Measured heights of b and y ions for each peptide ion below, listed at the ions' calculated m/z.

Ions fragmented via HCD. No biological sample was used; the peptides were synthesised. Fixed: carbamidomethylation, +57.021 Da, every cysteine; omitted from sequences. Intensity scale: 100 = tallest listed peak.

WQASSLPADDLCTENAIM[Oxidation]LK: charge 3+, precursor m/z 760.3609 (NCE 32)
m/z 147.113, int 100, id y1+
m/z 260.197, int 46, id y2+
m/z 315.145, int 48, id b2+
m/z 386.182, int 33, id b3+
m/z 407.232, int 29, id y3+
m/z 473.214, int 16, id b4+
m/z 520.316, int 27, id y4+
m/z 591.353, int 9, id y5+
m/z 604.804, int 4, id y10++
m/z 673.330, int 23, id b6+
m/z 705.396, int 18, id y6+
m/z 755.350, int 1, id y13++
m/z 770.383, int 16, id b7+
m/z 803.876, int 4, id y14++
m/z 834.439, int 12, id y7+
m/z 841.420, int 2, id b8+
m/z 903.934, int 3, id y16++
m/z 935.487, int 10, id y8+
m/z 956.447, int 2, id b9+
m/z 982.969, int 1, id y18++
m/z 1071.474, int 16, id b10+
m/z 1184.558, int 1, id b11+
m/z 1344.589, int 3, id b12+

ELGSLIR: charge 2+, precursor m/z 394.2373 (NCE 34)
m/z 175.119, int 100, id y1+
m/z 243.134, int 2, id b2+
m/z 273.174, int 2, id y5++
m/z 288.203, int 44, id y2+
m/z 300.155, int 2, id b3+
m/z 387.187, int 6, id b4+
m/z 401.287, int 56, id y3+
m/z 488.319, int 2, id y4+
m/z 658.425, int 3, id y6+

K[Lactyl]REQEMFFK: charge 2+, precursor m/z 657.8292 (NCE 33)
m/z 147.113, int 100, id y1+
m/z 294.181, int 95, id y2+
m/z 372.188, int 26, id b5++
m/z 437.708, int 8, id b6++
m/z 441.250, int 28, id y3+
m/z 486.267, int 7, id b3+
m/z 572.290, int 9, id y4+
m/z 584.776, int 9, id b8++
m/z 614.326, int 11, id b4+
m/z 743.368, int 81, id b5+
m/z 829.391, int 7, id y6+
m/z 874.409, int 73, id b6+
m/z 1021.477, int 99, id b7+
m/z 1114.535, int 8, id y8+
m/z 1168.546, int 44, id b8+

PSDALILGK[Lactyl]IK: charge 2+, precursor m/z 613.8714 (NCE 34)
m/z 147.113, int 16, id y1+
m/z 185.092, int 31, id b2+
m/z 260.197, int 20, id y2+
m/z 300.119, int 83, id b3+
m/z 371.156, int 85, id b4+
m/z 460.313, int 18, id y3+
m/z 484.240, int 52, id b5+
m/z 517.334, int 79, id y4+
m/z 597.324, int 17, id b6+
m/z 630.419, int 100, id y5+
m/z 710.408, int 6, id b7+
m/z 743.503, int 89, id y6+
m/z 767.430, int 3, id b8+
m/z 856.587, int 49, id y7+
m/z 927.624, int 32, id y8+
m/z 1042.651, int 53, id y9+
m/z 1129.683, int 87, id y10+

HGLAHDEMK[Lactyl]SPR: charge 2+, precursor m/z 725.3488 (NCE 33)
m/z 175.119, int 31, id y1+
m/z 195.088, int 84, id b2+
m/z 272.172, int 17, id y2+
m/z 308.172, int 44, id b3+
m/z 379.209, int 62, id b4+
m/z 536.248, int 32, id y8++
m/z 631.295, int 20, id b6+
m/z 656.819, int 53, id y11++
m/z 690.360, int 22, id y5+
m/z 819.403, int 42, id y6+
m/z 934.430, int 96, id y7+
m/z 1071.489, int 100, id y8+
m/z 1142.526, int 94, id y9+
m/z 1255.610, int 39, id y10+
m/z 1312.631, int 36, id y11+

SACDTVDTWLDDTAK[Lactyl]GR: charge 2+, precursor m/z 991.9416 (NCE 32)
m/z 159.076, int 31, id b2+
m/z 175.119, int 21, id y1+
m/z 232.140, int 38, id y2+
m/z 319.107, int 1, id b3+
m/z 432.257, int 16, id y3+
m/z 434.134, int 39, id b4+
m/z 503.294, int 17, id y4+
m/z 567.283, int 3, id y9++
m/z 604.341, int 50, id y5+
m/z 719.368, int 42, id y6+
m/z 749.277, int 1, id b7+
m/z 834.395, int 74, id y7+
m/z 947.479, int 100, id y8+
m/z 1133.559, int 66, id y9+
m/z 1149.488, int 3, id b10+
m/z 1234.606, int 44, id y10+
m/z 1264.515, int 3, id b11+
m/z 1349.633, int 100, id y11+
m/z 1448.702, int 27, id y12+
m/z 1549.749, int 13, id y13+
m/z 1664.776, int 10, id y14+

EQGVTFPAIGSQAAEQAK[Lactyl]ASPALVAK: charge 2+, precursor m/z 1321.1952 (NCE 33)
m/z 147.113, int 19, id y1+
m/z 258.108, int 16, id b2+
m/z 315.130, int 29, id b3+
m/z 598.392, int 100, id y6+
m/z 685.424, int 59, id y7+
m/z 756.461, int 19, id y8+
m/z 956.578, int 37, id y9+
m/z 990.542, int 35, id y20++
m/z 1027.615, int 41, id y10+
m/z 1284.716, int 21, id y12+
m/z 1355.753, int 23, id y13+
m/z 1426.790, int 26, id y14+
m/z 1698.902, int 63, id y17+
m/z 1980.076, int 41, id y20+

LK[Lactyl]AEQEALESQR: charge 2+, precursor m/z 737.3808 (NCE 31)
m/z 175.119, int 71, id y1+
m/z 303.178, int 5, id y2+
m/z 314.207, int 60, id b2+
m/z 385.245, int 46, id b3+
m/z 390.210, int 22, id y3+
m/z 514.287, int 11, id b4+
m/z 519.252, int 9, id y4+
m/z 545.262, int 5, id y9++
m/z 632.336, int 24, id y5+
m/z 680.839, int 35, id y11++
m/z 703.373, int 31, id y6+
m/z 771.388, int 1, id b6+
m/z 832.416, int 17, id y7+
m/z 842.425, int 2, id b7+
m/z 960.474, int 33, id y8+
m/z 1089.517, int 22, id y9+
m/z 1160.554, int 100, id y10+
m/z 1171.584, int 5, id b10+
m/z 1299.643, int 1, id b11+
m/z 1360.670, int 1, id y11+

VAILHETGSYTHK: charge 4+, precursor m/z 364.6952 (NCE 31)
m/z 142.589, int 1, id y2++
m/z 147.113, int 100, id y1+
m/z 171.113, int 26, id b2+
m/z 193.113, int 3, id y3++
m/z 274.645, int 6, id y4++
m/z 284.172, int 19, id y2+
m/z 318.161, int 20, id y5++
m/z 332.195, int 3, id b6++
m/z 346.672, int 2, id y6++
m/z 353.833, int 1, id y9+++
m/z 385.219, int 18, id y3+
m/z 391.528, int 2, id y10+++
m/z 411.229, int 1, id b8++
m/z 429.223, int 17, id y11+++
m/z 452.902, int 5, id y12+++
m/z 454.745, int 7, id b9++
m/z 530.246, int 35, id y9++
m/z 548.283, int 16, id y4+
m/z 586.788, int 43, id y10++
m/z 635.315, int 6, id y5+
m/z 643.330, int 1, id y11++
m/z 663.382, int 1, id b6+
m/z 692.336, int 6, id y6+
m/z 793.384, int 14, id y7+
m/z 922.427, int 20, id y8+
m/z 1059.485, int 1, id y9+

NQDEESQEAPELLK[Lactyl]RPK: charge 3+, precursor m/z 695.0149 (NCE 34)
m/z 147.113, int 7, id y1+
m/z 243.109, int 16, id b2+
m/z 244.166, int 9, id y2+
m/z 358.136, int 7, id b3+
m/z 400.267, int 12, id y3+
m/z 413.779, int 4, id y6++
m/z 487.178, int 2, id b4+
m/z 526.827, int 37, id y8++
m/z 562.345, int 14, id y9++
m/z 600.383, int 16, id y4+
m/z 616.221, int 4, id b5+
m/z 626.867, int 6, id y10++
m/z 690.896, int 7, id y11++
m/z 713.467, int 17, id y5+
m/z 734.412, int 18, id y12++
m/z 798.933, int 8, id y13++
m/z 826.551, int 19, id y6+
m/z 831.312, int 2, id b7+
m/z 863.455, int 9, id y14++
m/z 920.968, int 16, id y15++
m/z 955.594, int 9, id y7+
m/z 960.354, int 2, id b8+
m/z 1052.646, int 100, id y8+
m/z 1123.683, int 24, id y9+
m/z 1252.726, int 17, id y10+
m/z 1380.785, int 2, id y11+
m/z 1467.817, int 2, id y12+

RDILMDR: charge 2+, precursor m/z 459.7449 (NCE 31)
m/z 175.119, int 100, id y1+
m/z 249.655, int 1, id b4++
m/z 272.135, int 9, id b2+
m/z 290.146, int 1, id y2+
m/z 381.694, int 1, id y6++
m/z 385.219, int 5, id b3+
m/z 421.186, int 3, id y3+
m/z 498.303, int 10, id b4+
m/z 534.270, int 7, id y4+
m/z 629.344, int 11, id b5+
m/z 647.354, int 12, id y5+
m/z 744.371, int 35, id b6+
m/z 762.381, int 10, id y6+